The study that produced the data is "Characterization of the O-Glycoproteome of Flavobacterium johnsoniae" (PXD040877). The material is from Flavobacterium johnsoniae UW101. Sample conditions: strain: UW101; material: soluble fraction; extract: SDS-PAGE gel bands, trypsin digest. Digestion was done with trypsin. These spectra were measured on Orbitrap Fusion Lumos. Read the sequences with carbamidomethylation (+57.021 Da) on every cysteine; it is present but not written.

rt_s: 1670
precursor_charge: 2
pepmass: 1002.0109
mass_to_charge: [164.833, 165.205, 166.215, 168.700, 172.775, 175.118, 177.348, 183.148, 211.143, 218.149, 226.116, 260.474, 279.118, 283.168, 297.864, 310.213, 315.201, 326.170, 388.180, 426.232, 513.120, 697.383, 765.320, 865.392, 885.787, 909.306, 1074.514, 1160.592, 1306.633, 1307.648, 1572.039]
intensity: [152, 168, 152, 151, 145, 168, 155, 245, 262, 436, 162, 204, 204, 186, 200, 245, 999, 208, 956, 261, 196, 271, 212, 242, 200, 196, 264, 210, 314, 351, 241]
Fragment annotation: 218.149 [y(2)] | 315.201 [y(3)] | 1306.633 [y(11)] | 388.180 [b(4)] | 697.383 [b(7)] | 426.232 [y(4)-NH3] | 310.213 [internal-PLV] | 326.170 [internal-DPL] | 1307.648 [y(11) iso1]
Candidate: SGKDPLVFMNEKDVQPAK
Confidence: tentative, 60%